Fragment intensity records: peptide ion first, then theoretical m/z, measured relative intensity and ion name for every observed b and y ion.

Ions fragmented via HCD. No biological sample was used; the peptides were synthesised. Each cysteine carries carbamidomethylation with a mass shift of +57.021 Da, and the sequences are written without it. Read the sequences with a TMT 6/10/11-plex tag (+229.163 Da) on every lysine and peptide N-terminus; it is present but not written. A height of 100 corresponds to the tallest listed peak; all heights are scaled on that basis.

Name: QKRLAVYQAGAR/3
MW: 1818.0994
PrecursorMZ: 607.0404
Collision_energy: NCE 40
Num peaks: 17
175.119 100 y1+
303.178 5 y3+
358.229 7 b1+
374.215 10 y4+
436.298 14 b3++
502.273 4 y5+
528.358 10 b5++
577.892 17 b6++
659.424 30 b7++
665.337 15 y6+
723.453 47 b8++
758.972 20 b9++
764.405 15 y7+
787.483 43 b10++
823.001 97 b11++
835.442 16 y8+
948.526 17 y9+

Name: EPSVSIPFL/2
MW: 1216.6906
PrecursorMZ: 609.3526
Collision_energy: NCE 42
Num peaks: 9
132.102 2 y1+
279.170 44 y2+
359.213 87 b1+
376.223 24 y3+
456.266 6 b2+
543.298 34 b3+
642.366 45 b4+
729.398 100 b5+
842.482 13 b6+

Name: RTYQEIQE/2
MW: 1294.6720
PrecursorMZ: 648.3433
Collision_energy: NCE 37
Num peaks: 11
148.060 6 y1+
276.119 10 y2+
386.271 5 b1+
389.724 14 b4++
454.245 100 b5++
510.787 26 b6++
574.817 28 b7++
650.382 8 b3+
778.441 9 b4+
907.484 62 b5+
1020.568 15 b6+

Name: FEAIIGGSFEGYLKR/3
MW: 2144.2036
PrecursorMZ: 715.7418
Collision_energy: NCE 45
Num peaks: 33
175.119 39 y1+
266.692 1 y2++
377.239 28 b1+
404.766 1 y4++
433.276 13 y5++
497.798 1 y6++
506.281 80 b2+
532.377 4 y2+
577.318 100 b3+
614.848 1 y8++
643.359 1 y9++
645.461 3 y3+
671.869 4 y10++
690.402 68 b4+
728.411 4 y11++
784.954 1 y12++
803.486 16 b5+
808.524 2 y4+
820.472 4 y13++
860.508 7 b6+
865.546 17 y5+
917.529 9 b7+
994.588 6 y6+
1004.561 6 b8+
1141.657 4 y7+
1151.630 1 b9+
1228.689 3 y8+
1280.672 2 b10+
1285.710 4 y9+
1337.694 1 b11+
1342.732 19 y10+
1455.816 9 y11+
1568.900 2 y12+

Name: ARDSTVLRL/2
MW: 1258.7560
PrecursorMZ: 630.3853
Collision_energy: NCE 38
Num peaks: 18
132.102 3 y1+
288.203 10 y2+
301.207 6 b1+
380.711 6 b5++
401.287 4 y3+
430.245 12 b6++
457.308 16 b2+
480.285 4 y8++
486.787 21 b7++
500.355 11 y4+
564.838 100 b8++
572.335 39 b3+
659.367 3 b4+
688.435 42 y6+
760.415 4 b5+
803.462 14 y7+
859.484 11 b6+
972.568 20 b7+

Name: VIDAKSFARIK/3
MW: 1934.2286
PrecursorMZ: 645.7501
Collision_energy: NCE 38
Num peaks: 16
329.239 31 b1+
376.276 34 y1+
432.287 3 y5++
442.323 6 b2+
489.360 6 y2+
493.326 3 b5++
557.350 44 b3+
610.376 3 b7++
645.895 100 b8++
654.432 3 y7++
689.950 69 y8++
723.945 16 b9++
747.464 12 y9++
780.487 3 b10++
804.006 31 y10++
950.598 3 y6+

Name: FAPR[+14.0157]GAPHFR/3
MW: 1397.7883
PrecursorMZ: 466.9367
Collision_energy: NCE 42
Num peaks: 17
175.119 100 y1+
230.127 33 y3++
278.653 10 y4++
322.187 19 y2+
358.226 13 b4++
377.239 55 b1+
386.737 9 b5++
422.256 25 b6++
448.276 79 b2+
459.246 21 y3+
470.782 20 b7++
476.267 4 y8++
511.786 5 y9++
539.311 10 b8++
556.299 30 y4+
627.336 17 y5+
684.358 18 y6+

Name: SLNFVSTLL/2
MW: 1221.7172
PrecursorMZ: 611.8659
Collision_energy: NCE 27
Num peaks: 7
245.186 31 y2+
544.329 22 b3+
691.398 100 b4+
790.466 52 b5+
877.498 20 b6+
978.546 57 b7+
1091.630 6 b8+

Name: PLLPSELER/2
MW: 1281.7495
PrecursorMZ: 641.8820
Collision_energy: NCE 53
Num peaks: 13
175.119 100 y1+
304.162 9 y2+
327.223 10 b1+
417.246 21 y3+
440.307 95 b2+
546.288 3 y4+
553.391 54 b3+
633.320 3 y5+
650.444 1 b4+
730.373 12 y6+
737.476 4 b5+
843.457 2 y7+
866.518 2 b6+

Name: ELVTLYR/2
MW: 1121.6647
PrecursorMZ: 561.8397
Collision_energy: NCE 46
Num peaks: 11
175.119 100 y1+
338.182 14 y2+
359.213 79 b1+
451.266 8 y3+
472.297 99 b2+
552.314 10 y4+
571.365 80 b3+
651.382 8 y5+
672.413 50 b4+
764.466 16 y6+
785.497 5 b5+

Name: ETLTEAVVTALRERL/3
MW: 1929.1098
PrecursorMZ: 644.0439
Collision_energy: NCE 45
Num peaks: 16
132.102 2 y1+
288.203 16 y2+
359.213 26 b1+
417.246 8 y3+
460.260 47 b2+
564.348 5 y10++
573.345 56 b3+
674.392 50 b4+
679.392 8 y12++
757.443 5 b12++
803.435 100 b5+
821.964 4 b13++
858.516 9 y7+
874.472 70 b6+
957.584 6 y8+
973.540 17 b7+

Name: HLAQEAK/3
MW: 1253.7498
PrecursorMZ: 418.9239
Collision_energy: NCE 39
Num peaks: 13
184.118 7 b1++
224.160 2 y2++
240.660 15 b2++
276.179 6 b3++
340.208 8 b4++
367.229 100 b1+
376.276 39 y1+
447.313 42 y2+
480.313 35 b2+
551.350 30 b3+
576.355 24 y3+
679.409 5 b4+
704.414 6 y4+

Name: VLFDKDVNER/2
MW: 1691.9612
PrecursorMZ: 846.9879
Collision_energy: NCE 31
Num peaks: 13
175.119 43 y1+
329.239 15 b1+
442.323 12 b2+
495.283 67 y6++
517.273 100 y4+
704.418 65 b4+
759.932 25 b9++
989.558 67 y6+
1104.585 8 y7+
1176.703 68 b6+
1251.653 9 y8+
1364.737 20 y9+
1518.857 33 b9+